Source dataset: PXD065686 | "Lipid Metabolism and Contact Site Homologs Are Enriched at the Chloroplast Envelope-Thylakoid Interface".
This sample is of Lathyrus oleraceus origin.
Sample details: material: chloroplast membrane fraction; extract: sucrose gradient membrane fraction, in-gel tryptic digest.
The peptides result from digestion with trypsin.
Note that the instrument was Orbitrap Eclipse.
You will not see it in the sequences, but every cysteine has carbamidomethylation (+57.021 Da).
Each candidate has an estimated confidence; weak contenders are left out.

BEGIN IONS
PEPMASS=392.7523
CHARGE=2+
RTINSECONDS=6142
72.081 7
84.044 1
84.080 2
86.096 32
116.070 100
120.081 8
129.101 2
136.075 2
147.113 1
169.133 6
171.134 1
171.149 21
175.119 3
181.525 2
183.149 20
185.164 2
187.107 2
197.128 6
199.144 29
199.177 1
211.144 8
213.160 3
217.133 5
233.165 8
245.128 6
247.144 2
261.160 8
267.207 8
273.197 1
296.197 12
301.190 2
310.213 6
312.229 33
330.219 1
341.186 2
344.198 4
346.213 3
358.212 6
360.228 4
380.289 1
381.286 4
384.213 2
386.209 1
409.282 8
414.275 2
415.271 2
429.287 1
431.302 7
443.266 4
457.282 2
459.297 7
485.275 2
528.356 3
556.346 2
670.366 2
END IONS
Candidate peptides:
1) VVIFPIP [0.90]
Modifications: none
Chemical formula: C41H65N7O8
Matched intensity: 71%
Protein: Enoyl reductase (ER) domain-containing protein (KIW84_043701, A0A9D4XEI3)
Order taken from the database: none
Assignments: y1+ 116.070, b2+ 199.144, b3+ 312.229, b4+ 459.297, b5+ 556.346, y2-H2O+ 211.144, a2+ 171.149, a4+ 431.302, a5+ 528.356, int(VI-CO) 185.164, int(VI) 213.160, int(FP-CO) 217.133, int(IF-CO) 233.165, int(FP) 245.128, int(IF) 261.160, int(IFP) 358.212, int(VIF) 360.228, int(VIFP) 457.282, immonium V 72.081, immonium L/I 86.096, immonium F 120.081